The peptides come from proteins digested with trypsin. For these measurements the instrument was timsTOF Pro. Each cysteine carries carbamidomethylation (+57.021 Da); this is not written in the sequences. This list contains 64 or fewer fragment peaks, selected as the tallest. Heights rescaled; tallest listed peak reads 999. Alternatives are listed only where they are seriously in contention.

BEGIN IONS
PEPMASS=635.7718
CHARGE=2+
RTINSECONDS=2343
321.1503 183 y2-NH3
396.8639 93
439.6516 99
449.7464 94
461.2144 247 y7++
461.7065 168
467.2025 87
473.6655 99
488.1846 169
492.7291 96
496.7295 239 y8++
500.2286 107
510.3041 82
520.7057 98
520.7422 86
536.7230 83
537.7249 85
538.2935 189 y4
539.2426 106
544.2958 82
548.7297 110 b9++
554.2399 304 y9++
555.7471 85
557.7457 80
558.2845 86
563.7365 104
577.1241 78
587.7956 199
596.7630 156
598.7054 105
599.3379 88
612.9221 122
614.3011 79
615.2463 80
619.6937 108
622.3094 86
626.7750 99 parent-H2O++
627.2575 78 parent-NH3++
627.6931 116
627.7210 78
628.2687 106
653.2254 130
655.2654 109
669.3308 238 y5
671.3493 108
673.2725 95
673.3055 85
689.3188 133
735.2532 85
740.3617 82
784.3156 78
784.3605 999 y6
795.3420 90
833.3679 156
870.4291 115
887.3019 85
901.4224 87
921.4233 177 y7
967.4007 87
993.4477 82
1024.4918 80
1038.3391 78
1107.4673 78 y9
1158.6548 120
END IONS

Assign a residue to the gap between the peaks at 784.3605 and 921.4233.
The difference is 137.0628, which corresponds to histidine (H), residue mass 137.0589.

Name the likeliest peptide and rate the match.
YDAHDMSIYR
ID confidence: very strong, 99%